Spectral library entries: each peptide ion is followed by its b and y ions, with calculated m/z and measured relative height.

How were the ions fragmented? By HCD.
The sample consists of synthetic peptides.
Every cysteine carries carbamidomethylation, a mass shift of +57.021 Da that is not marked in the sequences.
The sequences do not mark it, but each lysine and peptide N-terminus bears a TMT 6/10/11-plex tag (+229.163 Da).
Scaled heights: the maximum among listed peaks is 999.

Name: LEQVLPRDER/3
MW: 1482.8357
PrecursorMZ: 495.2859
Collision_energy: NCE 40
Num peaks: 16
175.119 310 y1
304.162 999 y2
336.675 40 y5++
343.254 90 b1
393.217 20 y6++
419.188 40 y3
442.751 10 y7++
472.297 230 b2
506.780 50 y8++
533.335 60 b7++
571.302 40 y9++
590.848 460 b8++
600.355 450 b3
672.342 30 y5
699.424 200 b4
812.508 40 b5

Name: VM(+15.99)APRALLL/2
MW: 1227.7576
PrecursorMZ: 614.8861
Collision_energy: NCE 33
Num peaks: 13
132.102 70 y1
245.186 480 y2
329.239 999 b1
341.734 40 y6++
400.736 400 b5++
436.255 130 b6++
476.274 160 b2
492.797 320 b7++
547.311 310 b3
549.339 969 b8++
682.461 300 y6
753.498 300 y7
900.534 320 y8

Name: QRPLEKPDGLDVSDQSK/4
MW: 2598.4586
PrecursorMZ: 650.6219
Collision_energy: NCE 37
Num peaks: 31
232.158 20 y2++
257.669 40 b2++
358.229 20 b1
376.276 190 y1
404.261 20 b6+++
427.258 30 b5++
463.308 390 y2
474.954 569 b8+++
493.961 30 b9+++
514.330 20 b2
531.656 30 b10+++
569.998 999 b11+++
591.366 210 y3
603.021 100 b12+++
605.887 30 b6++
632.031 80 b13+++
670.374 280 b14+++
706.393 140 y4
711.927 160 b8++
713.060 50 b15+++
740.438 40 b9++
793.425 180 y5
796.980 30 b10++
853.509 20 b5
854.493 320 b11++
892.494 50 y6
904.028 30 b12++
947.544 20 b13++
1005.057 60 b14++
1007.521 10 y7
1177.626 30 y9

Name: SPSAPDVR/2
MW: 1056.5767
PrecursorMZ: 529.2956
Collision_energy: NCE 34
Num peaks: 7
175.119 60 y1
274.187 999 y2
317.202 100 b1
501.287 10 b3
572.324 60 b4
741.389 40 y7
784.404 360 b6

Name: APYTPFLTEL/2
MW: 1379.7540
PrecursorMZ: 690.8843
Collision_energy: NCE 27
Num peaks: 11
132.102 30 y1
261.145 90 y2
301.207 110 b1
362.192 170 y3
475.276 40 y4
561.323 260 b3
662.371 999 b4
719.397 70 y6
906.492 639 b6
1019.576 400 b7
1120.624 170 b8

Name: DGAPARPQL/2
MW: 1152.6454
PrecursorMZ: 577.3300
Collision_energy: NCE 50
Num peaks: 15
132.102 30 y1
260.160 100 y2
345.197 380 b1
357.213 350 y3
399.227 90 b6++
402.219 460 b2
447.753 10 b7++
473.256 999 b3
513.314 20 y4
570.308 100 b4
584.352 10 y5
641.346 110 b5
681.404 50 y6
752.441 60 y7
809.463 200 y8